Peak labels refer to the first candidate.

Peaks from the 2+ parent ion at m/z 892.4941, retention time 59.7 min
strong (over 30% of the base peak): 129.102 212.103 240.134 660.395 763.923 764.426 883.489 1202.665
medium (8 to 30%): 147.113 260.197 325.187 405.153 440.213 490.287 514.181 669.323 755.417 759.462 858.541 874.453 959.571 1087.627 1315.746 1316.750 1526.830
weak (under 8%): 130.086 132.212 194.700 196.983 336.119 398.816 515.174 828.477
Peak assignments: 129.102 (y(1)-H2O) | 130.086 (y(1)-NH3) | 147.113 (y(1)) | 212.103 (internal PN) | 240.134 (b(2)-H2O) | 260.197 (y(2)) | 325.187 (internal PNI) | 440.213 (internal PNID) | 490.287 (y(4)) | 660.395 (y(6)) | 669.323 (internal PNIDQT) | 755.417 (y(14)-NH3++) | 759.462 (y(7)) | 763.923 (y(14)++) | 764.426 (y(14)++ 13C) | 883.489 (prec-H2O++) | 959.571 (y(9)) | 1087.627 (y(10)) | 1202.665 (y(11)) | 1315.746 (y(12)) | 1316.750 (y(12) 13C) | 1526.830 (y(14))
Suggested sequence: EKPNIDQTVVGITELK [99%]
Modifications: none | Formula: C78H134N20O27 | Precursor error: +0.5 ppm | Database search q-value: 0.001 | Protein: Protein RED1 (RED1, P14291) | Species: Saccharomyces cerevisiae

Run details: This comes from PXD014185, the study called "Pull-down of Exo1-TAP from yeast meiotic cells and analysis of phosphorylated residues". Derived from Saccharomyces cerevisiae. The sample: strain: VBD2070; material: meiotic cells; genotype: ndt80 deletion, Exo1-TAP, inducible CDC5; treatment: CDC5 induction; time: 8 h 15 min in meiosis (1 h 15 min after CDC5 induction); medium: sporulation medium; extract: Exo1-TAP pull-down, excised gel band. The proteins had been digested by trypsin. Recorded with HCD fragmentation (instrument: Q Exactive HF-X).